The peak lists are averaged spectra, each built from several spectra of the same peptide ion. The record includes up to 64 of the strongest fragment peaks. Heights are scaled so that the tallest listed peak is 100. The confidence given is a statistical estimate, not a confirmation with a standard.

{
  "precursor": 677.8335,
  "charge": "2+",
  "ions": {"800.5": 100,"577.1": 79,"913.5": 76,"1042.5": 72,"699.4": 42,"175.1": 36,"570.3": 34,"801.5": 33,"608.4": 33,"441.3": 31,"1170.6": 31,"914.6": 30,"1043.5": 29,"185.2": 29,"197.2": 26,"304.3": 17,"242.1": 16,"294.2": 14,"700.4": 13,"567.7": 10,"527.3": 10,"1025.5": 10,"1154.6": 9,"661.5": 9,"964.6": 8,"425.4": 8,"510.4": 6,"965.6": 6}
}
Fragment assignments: y1 at 175.1; y2 at 304.3; y3 at 441.3; y4 at 570.3; y5 at 699.4; y6 at 800.5; y7 at 913.5; y8 at 1042.5; y9 at 1170.6; b2 at 185.2; b8 at 914.6; y8-NH3 at 1025.5; b4-NH3 at 425.4; a5 at 527.3; y5 isotope at 700.4; y6 isotope at 801.5; y8 isotope at 1043.5
Leading candidate: ALQELTEEHER [confident]
Elemental formula: C56H91N17O22
Calculated mass: 1353.6525 Da
Backbone bonds with an ion: 9 of 10

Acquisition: Source organism: Zea mays. Acquired with HCD fragmentation. Low-resolution MS/MS; allow 0.5 m/z on fragment masses.